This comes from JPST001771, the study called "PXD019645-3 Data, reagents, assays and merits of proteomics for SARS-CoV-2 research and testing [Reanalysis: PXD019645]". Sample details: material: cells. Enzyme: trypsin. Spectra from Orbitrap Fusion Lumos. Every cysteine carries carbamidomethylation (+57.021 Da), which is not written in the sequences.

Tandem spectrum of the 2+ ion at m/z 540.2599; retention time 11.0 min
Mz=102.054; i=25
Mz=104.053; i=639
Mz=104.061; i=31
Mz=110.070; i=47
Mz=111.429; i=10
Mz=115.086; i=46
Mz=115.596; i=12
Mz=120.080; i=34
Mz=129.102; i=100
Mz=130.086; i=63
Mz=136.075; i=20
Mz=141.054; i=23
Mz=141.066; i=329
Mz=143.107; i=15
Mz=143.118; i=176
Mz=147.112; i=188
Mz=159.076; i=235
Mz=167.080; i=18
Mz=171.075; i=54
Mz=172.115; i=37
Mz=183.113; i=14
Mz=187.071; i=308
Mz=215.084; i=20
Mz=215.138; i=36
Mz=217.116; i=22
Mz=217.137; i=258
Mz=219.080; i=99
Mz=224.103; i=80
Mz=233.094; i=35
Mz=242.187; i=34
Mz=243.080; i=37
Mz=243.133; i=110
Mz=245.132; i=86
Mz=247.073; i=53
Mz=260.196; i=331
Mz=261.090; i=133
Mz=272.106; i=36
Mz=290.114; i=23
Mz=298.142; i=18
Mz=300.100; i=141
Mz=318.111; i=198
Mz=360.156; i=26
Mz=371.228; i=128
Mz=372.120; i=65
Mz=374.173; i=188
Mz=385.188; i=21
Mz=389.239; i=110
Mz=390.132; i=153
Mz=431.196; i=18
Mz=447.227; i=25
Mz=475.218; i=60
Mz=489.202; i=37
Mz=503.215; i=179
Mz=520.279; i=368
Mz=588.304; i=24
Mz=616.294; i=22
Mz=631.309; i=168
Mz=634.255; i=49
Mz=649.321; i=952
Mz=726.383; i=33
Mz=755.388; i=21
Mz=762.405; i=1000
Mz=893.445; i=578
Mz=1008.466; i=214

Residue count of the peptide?
The peptide has 9 residues.

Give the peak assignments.
147.112 (y1); 260.196 (y2); 389.239 (y3); 520.279 (y4); 649.321 (y5); 762.405 (y6); 893.445 (y7); 447.227 (y7(2+)); 1008.466 (y8); 187.071 (b2); 318.111 (b3); 431.196 (b4); 129.102 (y1-H2O); 130.086 (y1-NH3); 242.187 (y2-H2O); 371.228 (y3-H2O); 631.309 (y5-H2O); 300.100 (b3-H2O); 159.076 (a2); 290.114 (a3); 215.138 (int(LE-CO)); 217.137 (int(ML-CO)); 219.080 (int(DM-CO)); 233.094 (int(EM-CO)); 243.080 (int(EM-H2O)); 243.133 (int(LE)); 245.132 (int(ML)); 247.073 (int(DM)); 261.090 (int(EM)); 360.156 (int(DML)); 372.120 (int(EME-H2O)); 374.173 (int(MLE)); 390.132 (int(EME)); 489.202 (int(DMLE)); 503.215 (int(LEME)); 102.054 (imm. E); 104.053 (imm. M)

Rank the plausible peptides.
ADMLEMELK [0.99]

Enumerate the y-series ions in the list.
y1, y2, y3, y4, y5, y6, y7 and y8.

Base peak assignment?
The peak at m/z 762.405 is assigned to y6, which represents the last 6 residues (LEMELK), charge 1+.